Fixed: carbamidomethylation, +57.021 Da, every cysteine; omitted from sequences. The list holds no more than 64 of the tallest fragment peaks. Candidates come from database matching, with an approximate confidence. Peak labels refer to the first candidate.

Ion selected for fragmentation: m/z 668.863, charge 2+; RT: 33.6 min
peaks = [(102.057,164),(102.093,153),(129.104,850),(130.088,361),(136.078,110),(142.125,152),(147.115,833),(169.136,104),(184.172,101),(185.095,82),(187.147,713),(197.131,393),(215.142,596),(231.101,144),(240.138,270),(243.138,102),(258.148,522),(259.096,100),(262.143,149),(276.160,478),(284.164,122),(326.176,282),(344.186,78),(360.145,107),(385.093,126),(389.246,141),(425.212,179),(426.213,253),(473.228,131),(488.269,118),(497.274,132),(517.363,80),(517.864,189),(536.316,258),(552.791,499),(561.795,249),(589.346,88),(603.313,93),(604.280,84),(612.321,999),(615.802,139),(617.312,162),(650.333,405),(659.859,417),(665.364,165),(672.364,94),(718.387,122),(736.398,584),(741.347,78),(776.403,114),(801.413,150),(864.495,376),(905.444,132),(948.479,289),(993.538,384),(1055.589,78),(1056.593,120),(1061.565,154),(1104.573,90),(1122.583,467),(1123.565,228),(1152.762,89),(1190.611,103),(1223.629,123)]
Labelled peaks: 147.115: y1 +K | 276.160: y2 +E | 389.246: y3 +I | 536.316: y4 +F | 665.364: y5 +E | 736.398: y6 +A | 864.495: y7 +K | 993.538: y8 +E | 497.274: y8++ | 1122.583: y9 +E | 561.795: y9++ | 1223.629: y10 +T | 612.321: y10++ | 215.142: b2 +LT | 344.186: b3 +E | 473.228: b4 +E | 672.364: b6 +KA | 801.413: b7 +E | 948.479: b8 +F | 1061.565: b9 +I | 1190.611: b10 +E | 129.104: y1-H2O | 130.088: y1-NH3 | 258.148: y2-H2O | 718.387: y6-H2O | 488.269: y8-H2O++ | 1104.573: y9-H2O | 552.791: y9-H2O++ | 603.313: y10-H2O++ | 197.131: b2-H2O | 326.176: b3-H2O | 187.147: a2 | 659.859: parent-H2O++ | 231.101: internal TE | 243.138: internal IE | 259.096: internal EE | 360.145: internal TEE | 102.057: immonium E
Match: LTEEKAEFIEK [firm, 99%]
Modified residues: none | Elemental formula: C60H97N13O21 | Theoretical neutral mass: 1335.6922 Da | Share of listed intensity explained: 76% | Bond coverage: 10 of 10 | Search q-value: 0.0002 | Precursor neutral mass: 1335.711 Da | Residues whose order the peaks leave open: none

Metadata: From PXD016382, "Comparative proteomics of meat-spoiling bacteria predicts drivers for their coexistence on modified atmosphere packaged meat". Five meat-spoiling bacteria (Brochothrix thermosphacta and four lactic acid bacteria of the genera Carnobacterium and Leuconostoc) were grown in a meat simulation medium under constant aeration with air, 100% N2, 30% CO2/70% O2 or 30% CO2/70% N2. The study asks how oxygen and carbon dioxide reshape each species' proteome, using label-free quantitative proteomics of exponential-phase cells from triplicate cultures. The sample: material: bacterial cells; medium: meat simulation medium; time: exponential growth phase. Digestion of the proteins employed trypsin. Fragmentation by HCD; spectra measured on Q Exactive HF-X.